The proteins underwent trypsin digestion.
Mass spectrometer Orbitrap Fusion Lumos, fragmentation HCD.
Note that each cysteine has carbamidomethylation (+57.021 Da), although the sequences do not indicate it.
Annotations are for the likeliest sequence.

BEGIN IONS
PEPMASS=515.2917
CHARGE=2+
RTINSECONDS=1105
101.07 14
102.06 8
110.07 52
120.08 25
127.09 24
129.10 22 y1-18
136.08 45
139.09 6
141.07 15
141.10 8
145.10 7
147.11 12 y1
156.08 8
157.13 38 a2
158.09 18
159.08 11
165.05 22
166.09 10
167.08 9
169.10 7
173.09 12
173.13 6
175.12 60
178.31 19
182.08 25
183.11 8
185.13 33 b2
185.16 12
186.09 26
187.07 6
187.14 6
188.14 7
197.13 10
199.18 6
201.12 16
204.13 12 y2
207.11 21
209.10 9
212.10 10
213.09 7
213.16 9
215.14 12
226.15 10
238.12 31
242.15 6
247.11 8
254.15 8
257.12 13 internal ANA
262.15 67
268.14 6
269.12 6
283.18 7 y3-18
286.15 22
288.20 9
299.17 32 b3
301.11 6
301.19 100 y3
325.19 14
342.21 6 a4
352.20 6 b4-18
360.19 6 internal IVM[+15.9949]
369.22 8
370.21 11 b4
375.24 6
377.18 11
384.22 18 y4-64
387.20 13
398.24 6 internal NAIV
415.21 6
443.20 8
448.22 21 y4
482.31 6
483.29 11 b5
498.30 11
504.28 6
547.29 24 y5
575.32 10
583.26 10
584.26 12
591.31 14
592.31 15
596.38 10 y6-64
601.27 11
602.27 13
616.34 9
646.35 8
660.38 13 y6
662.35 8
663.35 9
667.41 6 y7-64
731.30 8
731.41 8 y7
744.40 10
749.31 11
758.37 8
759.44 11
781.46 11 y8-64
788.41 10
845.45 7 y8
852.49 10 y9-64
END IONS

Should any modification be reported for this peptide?
Yep: oxidation on M7.

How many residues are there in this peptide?
Residue count: 10.

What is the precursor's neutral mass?
The calculation (m/z − 1.00728) × 2 returns 1028.569 Da.

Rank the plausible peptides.
IANAIVM[+15.9949]PGK
Confidence in the match: secure, 99%

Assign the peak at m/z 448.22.
Ion y4 is the peak at m/z 448.22: the last 4 residues (MPGK), charge 1+.

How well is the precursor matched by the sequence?
Computed m/z 515.2917, giving 0.0 ppm error.

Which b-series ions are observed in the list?
b2, b3, b4 and b5.

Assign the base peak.
The annotation at m/z 301.19 is y3, which stands for the last 3 residues (PGK), charge 1+.